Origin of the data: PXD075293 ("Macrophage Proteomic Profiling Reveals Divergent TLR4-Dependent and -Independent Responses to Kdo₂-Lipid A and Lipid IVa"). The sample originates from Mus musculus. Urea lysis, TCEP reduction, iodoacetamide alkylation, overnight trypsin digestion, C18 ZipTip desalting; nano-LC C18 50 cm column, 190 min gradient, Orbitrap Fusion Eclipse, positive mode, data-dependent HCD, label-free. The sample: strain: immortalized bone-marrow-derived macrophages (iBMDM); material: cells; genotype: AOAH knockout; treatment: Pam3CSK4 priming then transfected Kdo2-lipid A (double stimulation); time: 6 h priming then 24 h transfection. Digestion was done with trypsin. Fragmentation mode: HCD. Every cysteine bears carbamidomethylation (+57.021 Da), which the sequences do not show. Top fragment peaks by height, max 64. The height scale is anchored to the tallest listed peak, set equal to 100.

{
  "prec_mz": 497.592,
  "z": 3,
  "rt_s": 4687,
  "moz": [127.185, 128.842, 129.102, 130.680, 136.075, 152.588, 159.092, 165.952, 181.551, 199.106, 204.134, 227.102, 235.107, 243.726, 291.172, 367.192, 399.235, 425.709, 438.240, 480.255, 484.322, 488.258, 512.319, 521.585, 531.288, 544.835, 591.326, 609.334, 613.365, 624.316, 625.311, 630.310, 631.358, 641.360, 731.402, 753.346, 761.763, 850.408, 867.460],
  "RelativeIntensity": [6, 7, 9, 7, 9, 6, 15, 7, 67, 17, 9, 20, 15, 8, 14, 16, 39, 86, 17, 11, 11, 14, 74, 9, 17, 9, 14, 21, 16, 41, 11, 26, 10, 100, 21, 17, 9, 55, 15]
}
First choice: RLEIEPEWAYGK
Estimated confidence: 99%
Not ruled out: none in contention
Molecular formula: C69H103N17O20 | Explained intensity: 63% | Cleavages seen: 6 of 11 | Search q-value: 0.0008 | Protein's organism: Mus musculus | Measured neutral mass: 1489.754 Da | Cleavage: one end was not made by the enzyme | Order not fixed by the main ion series: R1-E3, P6-E7, A9-Y10, G11-K12
Interpreted peaks:
m/z 129.102: y1-H2O
m/z 136.075: Y immonium
m/z 159.092: W immonium
m/z 199.106: int. EP-CO
m/z 204.134: y2
m/z 227.102: int. EP
m/z 235.107: int. AY
m/z 399.235: b3
m/z 425.709: y7^2
m/z 438.240: y4
m/z 484.322: a4
m/z 512.319: b4
m/z 613.365: a5
m/z 624.316: y5
m/z 641.360: b5
m/z 850.408: y7
m/z 867.460: b7